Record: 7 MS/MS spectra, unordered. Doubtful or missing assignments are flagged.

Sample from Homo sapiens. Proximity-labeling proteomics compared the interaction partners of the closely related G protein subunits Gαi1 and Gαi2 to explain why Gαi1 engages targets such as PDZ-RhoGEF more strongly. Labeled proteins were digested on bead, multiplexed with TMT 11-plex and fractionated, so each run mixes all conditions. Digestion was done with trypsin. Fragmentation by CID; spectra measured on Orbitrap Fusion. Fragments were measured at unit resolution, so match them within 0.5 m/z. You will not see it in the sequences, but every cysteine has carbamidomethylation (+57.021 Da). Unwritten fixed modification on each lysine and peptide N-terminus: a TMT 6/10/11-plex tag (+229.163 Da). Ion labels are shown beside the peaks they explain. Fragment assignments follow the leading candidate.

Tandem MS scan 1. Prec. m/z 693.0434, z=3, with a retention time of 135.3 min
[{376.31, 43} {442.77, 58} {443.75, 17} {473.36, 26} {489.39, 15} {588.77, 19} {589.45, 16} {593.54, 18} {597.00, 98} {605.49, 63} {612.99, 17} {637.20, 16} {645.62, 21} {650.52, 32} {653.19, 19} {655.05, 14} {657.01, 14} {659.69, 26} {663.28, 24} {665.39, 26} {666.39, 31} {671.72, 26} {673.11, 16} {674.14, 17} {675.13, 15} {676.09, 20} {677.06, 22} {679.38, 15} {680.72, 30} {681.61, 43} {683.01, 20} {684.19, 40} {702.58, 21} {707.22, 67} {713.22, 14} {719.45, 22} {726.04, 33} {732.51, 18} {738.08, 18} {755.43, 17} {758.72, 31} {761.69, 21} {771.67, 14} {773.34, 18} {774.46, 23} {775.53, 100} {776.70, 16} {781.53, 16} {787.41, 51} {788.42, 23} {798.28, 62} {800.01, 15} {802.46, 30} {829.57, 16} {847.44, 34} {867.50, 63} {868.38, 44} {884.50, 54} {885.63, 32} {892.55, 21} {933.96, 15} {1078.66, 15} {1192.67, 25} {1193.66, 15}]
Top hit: no confident match

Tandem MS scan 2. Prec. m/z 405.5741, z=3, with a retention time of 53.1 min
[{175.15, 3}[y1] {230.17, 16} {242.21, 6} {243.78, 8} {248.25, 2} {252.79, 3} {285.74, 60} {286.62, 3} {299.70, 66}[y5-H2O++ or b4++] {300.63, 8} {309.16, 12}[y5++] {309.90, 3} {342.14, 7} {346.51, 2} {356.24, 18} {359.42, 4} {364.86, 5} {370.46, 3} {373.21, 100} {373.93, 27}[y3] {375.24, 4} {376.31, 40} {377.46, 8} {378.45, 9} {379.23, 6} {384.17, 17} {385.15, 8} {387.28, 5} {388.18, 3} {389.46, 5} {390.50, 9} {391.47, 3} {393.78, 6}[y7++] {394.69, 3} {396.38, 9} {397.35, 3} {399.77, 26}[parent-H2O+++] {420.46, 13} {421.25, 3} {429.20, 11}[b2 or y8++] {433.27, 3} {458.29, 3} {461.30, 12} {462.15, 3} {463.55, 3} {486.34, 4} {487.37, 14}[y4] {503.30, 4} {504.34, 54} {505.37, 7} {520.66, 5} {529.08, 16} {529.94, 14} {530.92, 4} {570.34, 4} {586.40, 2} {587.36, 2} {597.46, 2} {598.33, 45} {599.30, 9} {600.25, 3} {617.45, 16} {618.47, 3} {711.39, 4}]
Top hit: QALGELQAR
ID confidence: uncertain

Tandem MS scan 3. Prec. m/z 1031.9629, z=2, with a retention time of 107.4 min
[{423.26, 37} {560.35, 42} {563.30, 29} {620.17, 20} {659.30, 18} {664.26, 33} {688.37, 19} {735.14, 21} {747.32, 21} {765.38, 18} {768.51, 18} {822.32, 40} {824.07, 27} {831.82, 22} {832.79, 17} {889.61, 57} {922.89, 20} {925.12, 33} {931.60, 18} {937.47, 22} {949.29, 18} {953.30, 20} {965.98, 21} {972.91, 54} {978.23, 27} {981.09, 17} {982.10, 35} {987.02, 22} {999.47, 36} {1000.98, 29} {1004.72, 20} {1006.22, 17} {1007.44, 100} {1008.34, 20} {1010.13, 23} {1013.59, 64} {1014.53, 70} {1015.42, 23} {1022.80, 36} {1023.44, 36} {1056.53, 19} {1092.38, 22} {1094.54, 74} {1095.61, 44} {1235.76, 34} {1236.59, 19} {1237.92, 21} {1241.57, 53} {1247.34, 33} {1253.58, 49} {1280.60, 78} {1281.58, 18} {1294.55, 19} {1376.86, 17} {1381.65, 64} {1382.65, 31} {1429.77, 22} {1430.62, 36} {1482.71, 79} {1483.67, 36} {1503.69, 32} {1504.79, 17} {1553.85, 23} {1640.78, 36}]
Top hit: no confident match

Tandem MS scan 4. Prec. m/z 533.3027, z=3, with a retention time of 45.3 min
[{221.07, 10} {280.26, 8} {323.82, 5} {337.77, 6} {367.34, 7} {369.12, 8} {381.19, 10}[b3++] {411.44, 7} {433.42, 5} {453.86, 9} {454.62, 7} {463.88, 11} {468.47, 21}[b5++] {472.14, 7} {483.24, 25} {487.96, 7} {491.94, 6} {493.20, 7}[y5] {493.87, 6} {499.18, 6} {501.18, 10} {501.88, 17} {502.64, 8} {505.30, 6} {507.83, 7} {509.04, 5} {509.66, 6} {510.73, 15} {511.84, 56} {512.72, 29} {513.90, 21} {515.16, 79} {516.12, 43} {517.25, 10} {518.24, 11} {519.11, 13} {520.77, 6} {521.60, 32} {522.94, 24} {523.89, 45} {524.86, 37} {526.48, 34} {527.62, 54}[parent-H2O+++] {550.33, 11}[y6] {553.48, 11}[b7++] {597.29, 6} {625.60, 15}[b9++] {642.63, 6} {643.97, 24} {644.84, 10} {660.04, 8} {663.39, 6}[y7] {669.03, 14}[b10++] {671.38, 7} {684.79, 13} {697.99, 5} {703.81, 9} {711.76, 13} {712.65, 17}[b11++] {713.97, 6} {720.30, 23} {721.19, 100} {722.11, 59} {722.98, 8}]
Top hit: KSSSSLGSGSSR
ID confidence: favoured

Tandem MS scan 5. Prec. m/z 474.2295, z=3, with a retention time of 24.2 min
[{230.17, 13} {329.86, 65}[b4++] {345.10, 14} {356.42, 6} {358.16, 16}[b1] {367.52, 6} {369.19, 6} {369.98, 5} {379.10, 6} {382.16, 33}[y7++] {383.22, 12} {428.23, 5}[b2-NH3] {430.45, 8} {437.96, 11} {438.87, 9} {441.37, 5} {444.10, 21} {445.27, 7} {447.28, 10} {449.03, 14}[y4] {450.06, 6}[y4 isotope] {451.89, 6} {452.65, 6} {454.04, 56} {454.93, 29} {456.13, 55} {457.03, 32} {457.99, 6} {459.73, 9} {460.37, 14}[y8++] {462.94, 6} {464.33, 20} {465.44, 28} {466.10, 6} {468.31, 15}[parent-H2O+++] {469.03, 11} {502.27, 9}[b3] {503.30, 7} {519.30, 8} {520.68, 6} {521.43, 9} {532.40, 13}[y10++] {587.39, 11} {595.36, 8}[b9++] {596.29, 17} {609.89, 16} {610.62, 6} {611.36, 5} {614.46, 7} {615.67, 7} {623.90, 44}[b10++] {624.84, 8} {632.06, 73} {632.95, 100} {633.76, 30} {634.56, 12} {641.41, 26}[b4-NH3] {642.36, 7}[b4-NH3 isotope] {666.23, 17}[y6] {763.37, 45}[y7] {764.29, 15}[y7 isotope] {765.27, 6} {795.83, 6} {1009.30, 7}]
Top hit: QSGRPGCCGGR
ID confidence: probable
Formula: C51[13C]4H94N21[15N]O18S2; Order not fixed by the main ion series: S2-G3, G6-C7, C8-G9

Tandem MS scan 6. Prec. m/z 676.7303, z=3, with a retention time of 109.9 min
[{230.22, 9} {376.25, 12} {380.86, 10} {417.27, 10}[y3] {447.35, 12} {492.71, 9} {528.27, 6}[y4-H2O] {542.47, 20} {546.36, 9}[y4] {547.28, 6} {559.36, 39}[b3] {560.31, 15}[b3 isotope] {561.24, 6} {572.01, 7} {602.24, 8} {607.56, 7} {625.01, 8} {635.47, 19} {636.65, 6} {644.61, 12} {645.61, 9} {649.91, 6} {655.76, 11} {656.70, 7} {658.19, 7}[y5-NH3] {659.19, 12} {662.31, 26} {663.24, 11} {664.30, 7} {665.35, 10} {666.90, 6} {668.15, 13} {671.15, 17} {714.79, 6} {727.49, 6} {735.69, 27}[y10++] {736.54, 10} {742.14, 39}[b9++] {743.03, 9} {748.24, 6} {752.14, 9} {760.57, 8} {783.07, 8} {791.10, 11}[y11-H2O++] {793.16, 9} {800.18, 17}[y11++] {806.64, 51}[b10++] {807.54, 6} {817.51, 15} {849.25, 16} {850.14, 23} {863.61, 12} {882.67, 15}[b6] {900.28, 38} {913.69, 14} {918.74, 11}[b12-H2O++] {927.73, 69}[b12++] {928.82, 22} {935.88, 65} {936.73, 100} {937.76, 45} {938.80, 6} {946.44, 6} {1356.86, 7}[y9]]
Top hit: TVELPLNKEEIER
ID confidence: probable
Formula: C84[13C]8H156N20[15N]2O28; Order not fixed by the main ion series: T1-V2, P5-L6, N7-E9, I11-E12

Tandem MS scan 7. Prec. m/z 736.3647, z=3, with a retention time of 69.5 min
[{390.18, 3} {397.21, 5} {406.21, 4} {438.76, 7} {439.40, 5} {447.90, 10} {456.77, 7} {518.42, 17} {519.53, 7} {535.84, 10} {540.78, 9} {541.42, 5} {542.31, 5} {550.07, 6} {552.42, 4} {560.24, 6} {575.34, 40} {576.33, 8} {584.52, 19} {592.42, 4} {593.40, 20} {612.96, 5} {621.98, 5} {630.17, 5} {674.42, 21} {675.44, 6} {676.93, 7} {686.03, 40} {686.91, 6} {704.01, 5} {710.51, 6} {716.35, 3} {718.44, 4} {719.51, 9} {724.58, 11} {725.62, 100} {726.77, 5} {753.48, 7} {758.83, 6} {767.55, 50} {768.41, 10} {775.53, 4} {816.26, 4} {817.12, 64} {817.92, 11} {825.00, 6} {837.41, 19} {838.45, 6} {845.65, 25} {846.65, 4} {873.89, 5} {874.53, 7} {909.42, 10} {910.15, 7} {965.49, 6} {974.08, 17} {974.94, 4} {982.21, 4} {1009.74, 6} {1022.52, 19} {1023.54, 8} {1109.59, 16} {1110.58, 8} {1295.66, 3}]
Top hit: none found